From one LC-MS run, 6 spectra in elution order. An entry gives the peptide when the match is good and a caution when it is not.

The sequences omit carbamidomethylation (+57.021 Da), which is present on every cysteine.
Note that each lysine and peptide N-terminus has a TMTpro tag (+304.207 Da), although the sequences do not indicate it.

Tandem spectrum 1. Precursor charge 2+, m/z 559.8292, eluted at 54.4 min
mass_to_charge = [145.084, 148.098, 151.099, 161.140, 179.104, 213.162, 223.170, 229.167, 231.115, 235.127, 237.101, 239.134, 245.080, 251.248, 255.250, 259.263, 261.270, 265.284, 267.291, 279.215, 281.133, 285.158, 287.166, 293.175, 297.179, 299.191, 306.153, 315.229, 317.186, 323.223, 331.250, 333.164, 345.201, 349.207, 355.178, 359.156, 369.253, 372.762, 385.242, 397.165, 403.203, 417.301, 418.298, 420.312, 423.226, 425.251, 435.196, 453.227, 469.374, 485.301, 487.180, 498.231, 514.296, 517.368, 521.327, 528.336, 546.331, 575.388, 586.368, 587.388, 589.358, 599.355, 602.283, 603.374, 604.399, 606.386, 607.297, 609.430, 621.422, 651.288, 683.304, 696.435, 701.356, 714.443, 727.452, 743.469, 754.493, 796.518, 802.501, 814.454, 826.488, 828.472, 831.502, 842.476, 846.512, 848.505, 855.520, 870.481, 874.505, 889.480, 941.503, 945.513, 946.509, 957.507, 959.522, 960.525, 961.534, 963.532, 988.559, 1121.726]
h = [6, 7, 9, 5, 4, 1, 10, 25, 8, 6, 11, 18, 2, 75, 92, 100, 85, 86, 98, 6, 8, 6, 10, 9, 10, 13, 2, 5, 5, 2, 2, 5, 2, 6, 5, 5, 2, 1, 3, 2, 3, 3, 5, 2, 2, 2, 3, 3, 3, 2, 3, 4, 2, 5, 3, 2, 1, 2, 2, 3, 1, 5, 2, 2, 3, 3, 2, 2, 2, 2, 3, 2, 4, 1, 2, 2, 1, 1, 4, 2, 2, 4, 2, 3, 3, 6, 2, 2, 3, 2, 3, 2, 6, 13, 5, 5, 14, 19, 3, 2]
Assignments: -
Candidate peptides: no reliable match

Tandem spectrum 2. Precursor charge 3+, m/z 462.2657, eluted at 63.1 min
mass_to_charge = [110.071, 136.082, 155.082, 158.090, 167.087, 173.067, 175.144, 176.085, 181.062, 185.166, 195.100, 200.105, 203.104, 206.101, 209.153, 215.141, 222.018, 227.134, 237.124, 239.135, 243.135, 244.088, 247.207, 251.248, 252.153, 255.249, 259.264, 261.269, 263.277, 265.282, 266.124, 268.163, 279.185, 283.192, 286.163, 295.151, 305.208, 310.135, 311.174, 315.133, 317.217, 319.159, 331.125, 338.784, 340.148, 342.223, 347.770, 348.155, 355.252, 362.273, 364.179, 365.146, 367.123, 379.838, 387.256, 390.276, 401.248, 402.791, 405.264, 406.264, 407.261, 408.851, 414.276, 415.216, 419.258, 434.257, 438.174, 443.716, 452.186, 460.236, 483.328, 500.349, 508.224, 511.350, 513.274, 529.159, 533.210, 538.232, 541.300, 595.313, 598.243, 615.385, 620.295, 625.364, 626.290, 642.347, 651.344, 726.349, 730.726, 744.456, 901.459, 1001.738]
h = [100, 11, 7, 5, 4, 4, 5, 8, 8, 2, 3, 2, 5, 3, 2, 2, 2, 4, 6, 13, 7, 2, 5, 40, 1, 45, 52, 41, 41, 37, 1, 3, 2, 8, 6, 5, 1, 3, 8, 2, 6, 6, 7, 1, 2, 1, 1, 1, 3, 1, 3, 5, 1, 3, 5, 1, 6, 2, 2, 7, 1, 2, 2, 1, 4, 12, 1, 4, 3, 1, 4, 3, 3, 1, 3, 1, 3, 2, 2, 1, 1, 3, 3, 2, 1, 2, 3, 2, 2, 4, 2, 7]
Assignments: -
Candidate peptides: unassigned

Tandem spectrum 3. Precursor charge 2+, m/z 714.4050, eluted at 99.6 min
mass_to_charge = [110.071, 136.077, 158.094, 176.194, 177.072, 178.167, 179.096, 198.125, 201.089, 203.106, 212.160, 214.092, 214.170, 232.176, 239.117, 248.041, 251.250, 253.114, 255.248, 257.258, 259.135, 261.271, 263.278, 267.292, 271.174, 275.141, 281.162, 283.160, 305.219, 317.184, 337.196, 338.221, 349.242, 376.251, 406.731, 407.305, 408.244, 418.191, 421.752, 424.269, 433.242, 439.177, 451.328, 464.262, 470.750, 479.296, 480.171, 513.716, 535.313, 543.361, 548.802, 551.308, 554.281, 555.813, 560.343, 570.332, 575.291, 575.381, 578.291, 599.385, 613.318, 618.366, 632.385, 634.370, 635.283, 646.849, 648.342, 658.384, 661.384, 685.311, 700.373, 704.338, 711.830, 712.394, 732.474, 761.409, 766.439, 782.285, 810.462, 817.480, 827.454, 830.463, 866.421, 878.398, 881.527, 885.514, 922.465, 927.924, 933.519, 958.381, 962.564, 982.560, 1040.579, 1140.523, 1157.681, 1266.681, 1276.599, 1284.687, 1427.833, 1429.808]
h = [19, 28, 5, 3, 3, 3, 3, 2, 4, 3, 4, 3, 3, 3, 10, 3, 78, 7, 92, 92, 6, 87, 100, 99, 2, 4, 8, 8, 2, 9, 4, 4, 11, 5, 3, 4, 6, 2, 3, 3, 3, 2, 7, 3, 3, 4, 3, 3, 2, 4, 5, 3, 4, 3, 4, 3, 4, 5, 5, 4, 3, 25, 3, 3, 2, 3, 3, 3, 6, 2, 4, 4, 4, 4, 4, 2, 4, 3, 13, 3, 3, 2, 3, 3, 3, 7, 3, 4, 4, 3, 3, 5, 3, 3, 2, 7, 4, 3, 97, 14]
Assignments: -
Candidate peptides: unidentified

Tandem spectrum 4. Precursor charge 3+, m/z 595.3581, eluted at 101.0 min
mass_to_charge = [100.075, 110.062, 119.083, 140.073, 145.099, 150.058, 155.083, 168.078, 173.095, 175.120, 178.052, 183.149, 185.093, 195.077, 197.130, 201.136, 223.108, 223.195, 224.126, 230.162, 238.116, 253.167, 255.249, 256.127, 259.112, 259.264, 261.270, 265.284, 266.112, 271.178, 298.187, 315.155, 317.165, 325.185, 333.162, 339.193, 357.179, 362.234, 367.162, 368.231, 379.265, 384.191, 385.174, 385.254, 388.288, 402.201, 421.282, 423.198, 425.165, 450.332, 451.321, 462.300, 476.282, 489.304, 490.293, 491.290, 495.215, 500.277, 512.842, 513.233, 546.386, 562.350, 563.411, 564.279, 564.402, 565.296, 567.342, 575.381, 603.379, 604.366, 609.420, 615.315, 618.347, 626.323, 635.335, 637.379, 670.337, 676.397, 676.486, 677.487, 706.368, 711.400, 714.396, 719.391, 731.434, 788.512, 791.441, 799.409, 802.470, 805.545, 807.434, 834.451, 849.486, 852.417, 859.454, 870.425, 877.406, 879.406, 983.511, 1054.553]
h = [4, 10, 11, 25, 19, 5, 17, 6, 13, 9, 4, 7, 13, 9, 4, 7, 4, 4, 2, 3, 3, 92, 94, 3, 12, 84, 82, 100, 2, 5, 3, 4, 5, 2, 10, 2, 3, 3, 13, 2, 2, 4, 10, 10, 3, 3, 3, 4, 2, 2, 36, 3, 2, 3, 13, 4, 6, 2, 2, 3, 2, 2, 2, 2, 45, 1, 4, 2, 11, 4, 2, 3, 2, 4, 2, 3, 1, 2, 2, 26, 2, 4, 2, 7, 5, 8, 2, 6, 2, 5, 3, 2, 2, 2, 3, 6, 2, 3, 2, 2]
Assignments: -
Candidate peptides: no confident match

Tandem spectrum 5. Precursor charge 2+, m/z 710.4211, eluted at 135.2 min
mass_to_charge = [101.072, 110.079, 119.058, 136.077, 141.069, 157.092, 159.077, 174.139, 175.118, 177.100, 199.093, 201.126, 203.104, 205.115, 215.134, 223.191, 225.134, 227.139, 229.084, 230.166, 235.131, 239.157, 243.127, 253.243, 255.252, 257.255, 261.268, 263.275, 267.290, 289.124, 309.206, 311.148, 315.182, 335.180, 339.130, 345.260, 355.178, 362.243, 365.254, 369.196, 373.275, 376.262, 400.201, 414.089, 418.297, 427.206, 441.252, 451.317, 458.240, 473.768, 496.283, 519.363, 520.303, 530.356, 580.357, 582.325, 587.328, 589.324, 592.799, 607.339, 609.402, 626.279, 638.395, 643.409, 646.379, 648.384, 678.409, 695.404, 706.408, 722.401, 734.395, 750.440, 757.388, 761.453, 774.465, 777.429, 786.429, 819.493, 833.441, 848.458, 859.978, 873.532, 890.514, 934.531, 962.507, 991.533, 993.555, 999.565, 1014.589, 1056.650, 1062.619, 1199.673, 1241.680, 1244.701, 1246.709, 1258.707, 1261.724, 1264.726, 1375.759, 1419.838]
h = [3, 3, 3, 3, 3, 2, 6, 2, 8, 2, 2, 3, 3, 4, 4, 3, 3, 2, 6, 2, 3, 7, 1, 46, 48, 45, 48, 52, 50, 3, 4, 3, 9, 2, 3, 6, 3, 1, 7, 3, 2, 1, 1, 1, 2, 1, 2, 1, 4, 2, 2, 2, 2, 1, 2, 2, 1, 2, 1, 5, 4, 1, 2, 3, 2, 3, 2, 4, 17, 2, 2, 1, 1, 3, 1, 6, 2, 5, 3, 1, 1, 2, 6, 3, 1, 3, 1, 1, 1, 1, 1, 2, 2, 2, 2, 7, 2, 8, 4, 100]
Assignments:
mz,ion
175.118,y1
643.409,y5
1014.589,y8
648.384,b3
777.429,b4
890.514,b5
1419.838,p
Candidate peptides:
#1 TLEEILLER, 25%

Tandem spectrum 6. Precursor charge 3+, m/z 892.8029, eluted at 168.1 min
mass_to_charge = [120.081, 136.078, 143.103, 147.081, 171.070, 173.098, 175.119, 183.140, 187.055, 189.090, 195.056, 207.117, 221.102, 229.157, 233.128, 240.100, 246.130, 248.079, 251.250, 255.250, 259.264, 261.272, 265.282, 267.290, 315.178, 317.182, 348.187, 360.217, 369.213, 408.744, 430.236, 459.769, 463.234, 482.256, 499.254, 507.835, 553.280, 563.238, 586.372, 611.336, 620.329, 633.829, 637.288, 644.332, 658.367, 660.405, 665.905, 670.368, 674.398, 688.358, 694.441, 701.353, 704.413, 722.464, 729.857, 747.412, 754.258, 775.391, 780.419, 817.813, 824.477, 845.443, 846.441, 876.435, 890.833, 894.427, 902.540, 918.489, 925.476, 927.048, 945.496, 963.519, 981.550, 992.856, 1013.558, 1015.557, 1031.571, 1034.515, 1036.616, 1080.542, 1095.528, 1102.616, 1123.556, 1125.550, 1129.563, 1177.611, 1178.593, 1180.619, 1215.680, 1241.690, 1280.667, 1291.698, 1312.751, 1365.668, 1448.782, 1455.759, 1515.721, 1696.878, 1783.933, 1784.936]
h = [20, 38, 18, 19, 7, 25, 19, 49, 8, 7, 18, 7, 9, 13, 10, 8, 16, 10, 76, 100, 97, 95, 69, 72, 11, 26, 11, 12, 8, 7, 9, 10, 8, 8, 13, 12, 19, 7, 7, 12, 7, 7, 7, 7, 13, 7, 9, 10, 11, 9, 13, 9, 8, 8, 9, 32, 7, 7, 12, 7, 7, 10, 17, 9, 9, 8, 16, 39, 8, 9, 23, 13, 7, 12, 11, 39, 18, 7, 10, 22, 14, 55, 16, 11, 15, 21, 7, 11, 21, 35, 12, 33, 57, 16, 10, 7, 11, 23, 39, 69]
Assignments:
mz,ion
175.119,y1
902.540,y8
1031.571,y9
1102.616,y10
1215.680,y11
1312.751,y12
963.519,b6
1123.556,b7
1013.558,y9-H2O
1696.878,y15-NH3
1783.933,y16-NH3
945.496,b6-H2O
1784.936,y16-NH3 13C
Candidate peptides:
#1 SINQESCIQPLAESITDVLVR, 85%

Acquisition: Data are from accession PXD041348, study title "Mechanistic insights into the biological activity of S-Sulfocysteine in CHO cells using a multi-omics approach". Source species: Cricetulus griseus. Recorded for this sample: run type: fraction series; strain: CHO-K1 GS; material: cells; extract: tryptic peptides, high pH reversed-phase fraction; fraction: fraction 2. Digestion protease: trypsin. The experiment used timsTOF Pro as its mass spectrometer.